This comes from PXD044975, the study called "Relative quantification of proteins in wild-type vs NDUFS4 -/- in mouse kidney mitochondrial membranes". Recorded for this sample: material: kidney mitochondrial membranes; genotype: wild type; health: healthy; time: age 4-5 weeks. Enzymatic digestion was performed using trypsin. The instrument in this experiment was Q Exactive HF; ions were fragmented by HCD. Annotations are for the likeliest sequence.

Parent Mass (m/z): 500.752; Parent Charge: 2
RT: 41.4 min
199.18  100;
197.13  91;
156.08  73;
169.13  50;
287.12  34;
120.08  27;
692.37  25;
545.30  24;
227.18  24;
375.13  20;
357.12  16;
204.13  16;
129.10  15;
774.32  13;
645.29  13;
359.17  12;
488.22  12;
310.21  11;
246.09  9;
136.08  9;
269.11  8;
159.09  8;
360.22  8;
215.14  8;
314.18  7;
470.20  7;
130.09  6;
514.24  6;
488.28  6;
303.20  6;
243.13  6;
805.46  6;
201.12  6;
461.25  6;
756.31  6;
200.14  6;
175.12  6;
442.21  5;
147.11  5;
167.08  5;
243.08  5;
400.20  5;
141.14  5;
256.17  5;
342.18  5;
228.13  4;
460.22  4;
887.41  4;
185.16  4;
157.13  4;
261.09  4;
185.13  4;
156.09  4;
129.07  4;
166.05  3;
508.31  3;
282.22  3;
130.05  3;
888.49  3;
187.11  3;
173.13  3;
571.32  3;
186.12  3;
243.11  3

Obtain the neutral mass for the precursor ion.
The expression (m/z − 1.00728) × 2 evaluates to 999.489 Da.

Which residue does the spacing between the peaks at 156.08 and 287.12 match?
Subtraction gives 131.04, which matches the residue mass of methionine (M) (131.04).

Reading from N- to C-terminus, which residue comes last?
H = histidine.

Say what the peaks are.
156.08: y1
199.18: a2
227.18: b2
269.11: y2-H2O
287.12: y2
357.12: int EMN-H2O
359.17: int MNL
375.13: int EMN
400.20: y3
488.22: int LEMN
514.24: y4
645.29: y5
756.31: y6-H2O
774.32: y6
887.41: y7

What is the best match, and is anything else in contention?
1. LLEMNLMH (prob. 0.99)

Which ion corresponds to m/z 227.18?
m/z 227.18 is assigned as b2, that is, the first 2 residues (LL), charge 1+.

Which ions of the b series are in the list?
b2.